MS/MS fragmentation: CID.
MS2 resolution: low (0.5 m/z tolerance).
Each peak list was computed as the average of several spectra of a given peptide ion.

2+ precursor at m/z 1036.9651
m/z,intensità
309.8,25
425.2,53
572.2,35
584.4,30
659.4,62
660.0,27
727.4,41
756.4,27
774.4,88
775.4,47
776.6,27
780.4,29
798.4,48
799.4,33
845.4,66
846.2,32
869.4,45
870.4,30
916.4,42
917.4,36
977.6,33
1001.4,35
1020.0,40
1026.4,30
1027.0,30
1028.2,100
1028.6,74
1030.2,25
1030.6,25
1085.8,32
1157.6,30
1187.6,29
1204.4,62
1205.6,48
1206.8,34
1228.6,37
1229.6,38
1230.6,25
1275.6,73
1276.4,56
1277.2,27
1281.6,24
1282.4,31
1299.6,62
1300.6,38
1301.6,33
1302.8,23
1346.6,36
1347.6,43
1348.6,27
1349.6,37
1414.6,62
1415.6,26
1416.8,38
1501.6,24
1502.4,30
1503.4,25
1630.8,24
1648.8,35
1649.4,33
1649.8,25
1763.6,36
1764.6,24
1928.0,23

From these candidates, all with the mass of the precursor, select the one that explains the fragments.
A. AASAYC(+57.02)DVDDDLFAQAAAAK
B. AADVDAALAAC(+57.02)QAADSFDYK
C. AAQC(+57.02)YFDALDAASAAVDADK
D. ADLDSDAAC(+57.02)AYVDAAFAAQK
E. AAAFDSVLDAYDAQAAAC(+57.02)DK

The answer is B.

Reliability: 0.99
What each peak is: 425.2 [y3], 572.2 [y4], 659.4 [y5], 727.4 [b8], 756.4 [y6-H2O], 774.4 [y6], 775.4 [y6 isotope], 780.4 [b9-H2O], 798.4 [b9], 845.4 [y7], 869.4 [b10], 870.4 [b10 isotope], 916.4 [y8], 1001.4 [y19++], 1026.4 [y9-H2O], 1028.2 [p-H2O++], 1157.6 [b12], 1204.4 [y10], 1205.6 [y10 isotope], 1228.6 [b13], 1275.6 [y11], 1276.4 [y11 isotope], 1281.6 [b14-H2O], 1299.6 [b14], 1300.6 [b14 isotope], 1346.6 [y12], 1414.6 [b15], 1415.6 [b15 isotope], 1501.6 [b16], 1630.8 [b17-H2O], 1648.8 [b17]